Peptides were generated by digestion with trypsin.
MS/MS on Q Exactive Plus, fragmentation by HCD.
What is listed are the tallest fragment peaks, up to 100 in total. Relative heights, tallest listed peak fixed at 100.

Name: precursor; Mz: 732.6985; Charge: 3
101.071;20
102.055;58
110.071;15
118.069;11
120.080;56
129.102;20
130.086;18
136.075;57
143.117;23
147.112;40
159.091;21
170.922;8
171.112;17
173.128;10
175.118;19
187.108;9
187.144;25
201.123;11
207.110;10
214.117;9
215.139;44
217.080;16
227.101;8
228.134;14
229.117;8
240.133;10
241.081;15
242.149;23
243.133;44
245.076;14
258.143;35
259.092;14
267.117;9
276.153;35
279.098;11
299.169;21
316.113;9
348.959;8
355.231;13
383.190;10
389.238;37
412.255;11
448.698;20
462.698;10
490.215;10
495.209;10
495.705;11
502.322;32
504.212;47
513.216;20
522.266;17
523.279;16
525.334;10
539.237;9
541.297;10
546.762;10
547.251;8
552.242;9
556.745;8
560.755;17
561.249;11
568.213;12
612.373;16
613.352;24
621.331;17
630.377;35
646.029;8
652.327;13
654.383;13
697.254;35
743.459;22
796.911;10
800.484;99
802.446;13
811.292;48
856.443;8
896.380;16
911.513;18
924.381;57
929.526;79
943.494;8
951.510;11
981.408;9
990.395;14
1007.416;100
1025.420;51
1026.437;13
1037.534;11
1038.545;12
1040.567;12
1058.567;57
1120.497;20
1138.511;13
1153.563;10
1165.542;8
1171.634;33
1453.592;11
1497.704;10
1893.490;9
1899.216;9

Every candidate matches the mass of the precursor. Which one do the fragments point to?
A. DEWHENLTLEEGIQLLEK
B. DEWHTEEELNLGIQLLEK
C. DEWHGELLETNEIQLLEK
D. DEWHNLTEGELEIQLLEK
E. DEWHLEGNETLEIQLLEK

Option: A; peptide: DEWHENLTLEEGIQLLEK. For the b and y ions, the match counts are 19 for A, 9 for B, 8 for C, 13 for D and 9 for E.

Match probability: 99%
Fragment annotation: y1 (147.112); y2 (276.153); y3 (389.238); y4 (502.322); y5 (630.377); y6 (743.459); y7 (800.484); y8 (929.526); y9 (1058.567); y10 (1171.634); b2 (245.076); b4 (568.213); b5 (697.254); b6 (811.292); b7 (924.381); b7 2+ (462.698); b8 (1025.420); b8 2+ (513.216); b9 (1138.511); y1-H2O (129.102); y1-NH3 (130.086); y2-H2O (258.143); y5-H2O (612.373); y5-NH3 (613.352); y8-H2O (911.513); y9-H2O (1040.567); b8-H2O (1007.416); b8-H2O 2+ (504.212); b9-H2O (1120.497); b9-H2O 2+ (560.755); b9-NH3 2+ (561.249); a2 (217.080); a7 (896.380); internal GI-CO (143.117); internal GI (171.112); internal LT-CO (187.144); internal LT (215.139); internal NL (228.134); internal EE-H2O (241.081); internal IQ (242.149); internal LE (243.133); internal EE (259.092); internal GIQ (299.169); internal EEG (316.113); internal IQL (355.231); internal GIQL (412.255); Q immonium (101.071); E immonium (102.055); H immonium (110.071); W immonium (159.091)